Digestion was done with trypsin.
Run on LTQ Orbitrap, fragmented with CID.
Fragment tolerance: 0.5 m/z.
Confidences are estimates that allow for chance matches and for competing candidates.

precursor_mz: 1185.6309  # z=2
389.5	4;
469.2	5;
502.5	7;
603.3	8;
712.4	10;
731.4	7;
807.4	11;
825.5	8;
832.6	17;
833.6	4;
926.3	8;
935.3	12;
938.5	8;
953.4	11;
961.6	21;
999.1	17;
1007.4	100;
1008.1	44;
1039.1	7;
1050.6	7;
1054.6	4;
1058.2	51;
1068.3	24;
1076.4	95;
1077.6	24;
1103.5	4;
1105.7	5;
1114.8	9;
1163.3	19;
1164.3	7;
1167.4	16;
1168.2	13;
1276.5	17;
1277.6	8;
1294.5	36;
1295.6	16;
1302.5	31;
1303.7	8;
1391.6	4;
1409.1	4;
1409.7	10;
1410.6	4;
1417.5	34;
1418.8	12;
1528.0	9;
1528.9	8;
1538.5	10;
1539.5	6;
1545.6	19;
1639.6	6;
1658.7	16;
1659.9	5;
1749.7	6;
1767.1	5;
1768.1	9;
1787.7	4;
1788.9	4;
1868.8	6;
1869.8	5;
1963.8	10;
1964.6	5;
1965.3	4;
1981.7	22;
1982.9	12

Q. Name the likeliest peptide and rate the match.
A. AALTPEELQDLIDETQTLIEK
Posterior probability: 0.90

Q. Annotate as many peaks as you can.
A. y5 603.3 | y6 731.4 | y9 1076.4 | y11 1302.5 | y12 1417.5 | y13 1545.6 | y14 1658.7 | y15 1787.7 | y17++ 1007.4 | y18++ 1058.2 | y19++ 1114.8 | b8 825.5 | b9 953.4 | b10 1068.3 | b12 1294.5 | b13 1409.7 | b14 1538.5 | b15 1639.6 | b17 1868.8 | b18 1981.7 | b8-H2O 807.4 | b9-H2O 935.3 | b12-H2O 1276.5 | b13-H2O 1391.6 | b16-H2O 1749.7 | b18-H2O 1963.8 | y9 13C 1077.6 | b12-H2O 13C 1277.6 | b12 13C 1295.6 | y11 13C 1303.7 | b13 13C 1410.6 | b14 13C 1539.5 | b17 13C 1869.8 | b18-H2O 13C 1964.6

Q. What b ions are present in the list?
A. b8, b9, b10, b12, b13, b14, b15, b17 and b18.

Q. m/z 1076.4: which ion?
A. The ion observed at m/z 1076.4 is y9. It represents the last 9 residues (DETQTLIEK), charge 1+.